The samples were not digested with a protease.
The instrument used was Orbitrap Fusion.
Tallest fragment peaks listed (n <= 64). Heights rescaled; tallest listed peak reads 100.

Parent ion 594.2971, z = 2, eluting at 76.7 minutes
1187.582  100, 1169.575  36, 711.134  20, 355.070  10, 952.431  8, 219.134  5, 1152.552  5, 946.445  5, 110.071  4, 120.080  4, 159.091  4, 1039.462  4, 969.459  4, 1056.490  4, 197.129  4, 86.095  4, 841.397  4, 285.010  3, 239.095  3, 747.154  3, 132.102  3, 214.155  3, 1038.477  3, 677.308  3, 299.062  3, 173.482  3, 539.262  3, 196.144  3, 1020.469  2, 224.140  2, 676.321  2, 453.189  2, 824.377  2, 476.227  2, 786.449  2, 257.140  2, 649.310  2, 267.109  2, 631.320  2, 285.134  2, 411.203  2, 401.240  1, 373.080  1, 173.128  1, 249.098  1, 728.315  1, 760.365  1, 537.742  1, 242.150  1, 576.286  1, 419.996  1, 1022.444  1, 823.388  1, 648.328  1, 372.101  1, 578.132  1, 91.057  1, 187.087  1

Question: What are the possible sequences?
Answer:
* QLWEHFQSL (confident, 99%)

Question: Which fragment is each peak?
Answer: immonium L/I at 86.095; immonium H at 110.071; immonium F at 120.080; y1 at 132.102; immonium W at 159.091; a2 at 214.155; y2 at 219.134; b2-H2O at 224.140; b2 at 242.150; b3-NH3 at 411.203; int(WEH) at 453.189; b7-H2O++ at 476.227; b4-H2O at 539.262; y5 at 631.320; b5-H2O at 676.321; b5-NH3 at 677.308; y6 at 760.365; b6-H2O at 823.388; b6-NH3 at 824.377; b6 at 841.397; y7 at 946.445; b7-NH3 at 952.431; b7 at 969.459; b8-H2O at 1038.477; b8-NH3 at 1039.462; b8 at 1056.490; precursor at 1187.582

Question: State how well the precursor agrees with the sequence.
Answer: The calculated value is m/z 594.2958, and the resulting error is +2.1 ppm.